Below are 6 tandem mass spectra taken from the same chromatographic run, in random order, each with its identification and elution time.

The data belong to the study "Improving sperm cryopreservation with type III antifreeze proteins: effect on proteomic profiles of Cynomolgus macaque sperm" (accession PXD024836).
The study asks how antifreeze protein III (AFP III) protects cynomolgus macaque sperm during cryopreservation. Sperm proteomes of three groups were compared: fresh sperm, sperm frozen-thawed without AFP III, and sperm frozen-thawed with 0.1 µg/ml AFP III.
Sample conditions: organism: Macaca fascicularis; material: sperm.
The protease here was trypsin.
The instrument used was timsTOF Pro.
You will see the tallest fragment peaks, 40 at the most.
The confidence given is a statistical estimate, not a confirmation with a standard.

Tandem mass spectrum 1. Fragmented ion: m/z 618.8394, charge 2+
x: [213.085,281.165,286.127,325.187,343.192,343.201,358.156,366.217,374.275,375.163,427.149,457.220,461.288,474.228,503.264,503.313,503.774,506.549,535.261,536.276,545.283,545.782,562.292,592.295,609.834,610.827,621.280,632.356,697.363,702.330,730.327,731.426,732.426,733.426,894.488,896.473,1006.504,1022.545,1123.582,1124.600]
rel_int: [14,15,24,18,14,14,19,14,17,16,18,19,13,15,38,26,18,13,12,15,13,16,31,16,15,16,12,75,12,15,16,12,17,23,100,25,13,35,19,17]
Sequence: ITQYVEEVKK - 99%
Labelled peaks: 894.488 is y7, 632.356 is y5, 503.264 is y8-NH3²⁺, 1022.545 is y8, 562.292 is y9²⁺, 503.313 is y4, 1123.582 is y9, 358.156 is internal VEE, 325.187 is b3-H2O, 374.275 is y3, 545.782 is b9²⁺, 609.834 is prec-H2O²⁺, 366.217 is y6²⁺, 343.201 is b3, 731.426 is y6
RT (min): 8.7

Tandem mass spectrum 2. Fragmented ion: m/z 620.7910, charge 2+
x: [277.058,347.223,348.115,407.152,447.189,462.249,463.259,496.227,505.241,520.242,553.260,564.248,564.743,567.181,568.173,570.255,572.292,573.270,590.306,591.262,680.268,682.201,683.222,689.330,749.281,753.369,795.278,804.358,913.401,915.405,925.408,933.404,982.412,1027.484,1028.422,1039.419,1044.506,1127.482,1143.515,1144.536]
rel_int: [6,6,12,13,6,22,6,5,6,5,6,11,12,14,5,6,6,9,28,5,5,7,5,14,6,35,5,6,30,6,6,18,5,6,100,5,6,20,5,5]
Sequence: LVDC[Carbamidomethyl]YQDISK - 99%
Labelled peaks: 1028.422 is y8, 753.369 is y6, 913.401 is y7, 590.306 is y5, 462.249 is y4, 1127.482 is y9, 567.181 is internal DC[Carbamidomethyl]YQ, 407.152 is internal YQD, 564.248 is y9²⁺, 572.292 is y5-H2O, 347.223 is y3
RT (min): 18.2

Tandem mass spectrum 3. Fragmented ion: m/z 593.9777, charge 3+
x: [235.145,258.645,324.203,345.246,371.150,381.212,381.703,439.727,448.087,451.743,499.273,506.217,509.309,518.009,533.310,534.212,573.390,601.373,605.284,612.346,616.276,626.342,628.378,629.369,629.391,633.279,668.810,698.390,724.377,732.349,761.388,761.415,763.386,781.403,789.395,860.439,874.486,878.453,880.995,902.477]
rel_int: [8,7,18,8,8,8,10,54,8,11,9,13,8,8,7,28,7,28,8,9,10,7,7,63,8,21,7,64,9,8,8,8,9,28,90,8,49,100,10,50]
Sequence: YVRPIC[Carbamidomethyl]LPGTDYVVK - 99%
Labelled peaks: 878.453 is y8, 789.395 is b6, 629.369 is b5, 439.727 is y8²⁺, 902.477 is b7, 874.486 is a7, 601.373 is a5, 781.403 is y7, 534.212 is internal PGTDY, 633.279 is internal PGTDYV, 451.743 is b7²⁺, 612.346 is b5-NH3, 724.377 is y6, 763.386 is y7-H2O, 371.150 is internal PGTD, 345.246 is y3, 860.439 is y8-H2O, 258.645 is b4²⁺
RT (min): 41.4

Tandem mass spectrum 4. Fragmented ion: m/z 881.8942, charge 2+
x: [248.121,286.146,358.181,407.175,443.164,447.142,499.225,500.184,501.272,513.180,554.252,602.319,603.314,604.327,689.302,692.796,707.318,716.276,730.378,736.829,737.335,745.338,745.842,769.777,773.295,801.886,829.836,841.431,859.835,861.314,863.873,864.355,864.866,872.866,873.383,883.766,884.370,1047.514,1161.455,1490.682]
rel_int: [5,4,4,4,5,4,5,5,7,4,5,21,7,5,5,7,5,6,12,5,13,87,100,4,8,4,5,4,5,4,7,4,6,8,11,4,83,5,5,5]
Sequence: C[Carbamidomethyl]LPQGC[Carbamidomethyl]GPYQTPQTR - 99%
Labelled peaks: 745.842 is y13²⁺+i, 745.338 is y13²⁺, 602.319 is y5, 730.378 is y6, 873.383 is prec-NH3²⁺, 773.295 is b7, 501.272 is y4, 716.276 is b6, 499.225 is b4, 1047.514 is y9, 736.829 is y13-NH3²⁺, 1161.455 is b10, 500.184 is internal PQGC[Carbamidomethyl]G, 443.164 is internal PQGC[Carbamidomethyl], 801.886 is y14²⁺
RT (min): 16.9

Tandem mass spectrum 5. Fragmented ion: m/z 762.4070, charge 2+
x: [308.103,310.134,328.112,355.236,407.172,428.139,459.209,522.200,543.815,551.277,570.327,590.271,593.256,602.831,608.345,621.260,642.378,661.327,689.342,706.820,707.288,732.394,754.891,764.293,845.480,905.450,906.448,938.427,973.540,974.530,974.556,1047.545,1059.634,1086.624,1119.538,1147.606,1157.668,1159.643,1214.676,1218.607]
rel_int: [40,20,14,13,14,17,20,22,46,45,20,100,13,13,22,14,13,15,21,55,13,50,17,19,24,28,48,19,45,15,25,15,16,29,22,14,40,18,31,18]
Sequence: TRYPTILQLAGYQ - 99%
Labelled peaks: 732.394 is b6, 543.815 is b9²⁺, 551.277 is y5, 973.540 is b8, 1157.668 is b10, 1214.676 is b11, 1086.624 is b9, 845.480 is b7, 310.134 is y2, 570.327 is b10-H2O²⁺
RT (min): 58.1

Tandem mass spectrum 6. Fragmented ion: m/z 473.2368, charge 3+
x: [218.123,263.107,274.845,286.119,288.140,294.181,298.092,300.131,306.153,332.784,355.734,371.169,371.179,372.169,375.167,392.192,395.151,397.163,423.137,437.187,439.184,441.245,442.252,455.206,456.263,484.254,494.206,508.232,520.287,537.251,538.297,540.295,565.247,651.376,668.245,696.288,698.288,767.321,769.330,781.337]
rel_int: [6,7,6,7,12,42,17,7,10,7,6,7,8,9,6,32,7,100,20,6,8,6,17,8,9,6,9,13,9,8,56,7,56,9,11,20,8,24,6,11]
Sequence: VC[Carbamidomethyl]HPAMALPFFK - 99%
Labelled peaks: 397.163 is b3, 565.247 is b5, 538.297 is y4, 294.181 is y2, 392.192 is internal PFF, 767.321 is b7, 696.288 is b6, 298.092 is internal C[Carbamidomethyl]H, 306.153 is internal HPA, 651.376 is y5, 494.206 is b4, 520.287 is y4-H2O, 537.251 is a5, 371.169 is internal PAMA, 441.245 is y3, 484.254 is internal PAMAL, 375.167 is b7-H2O²⁺
RT (min): 47.9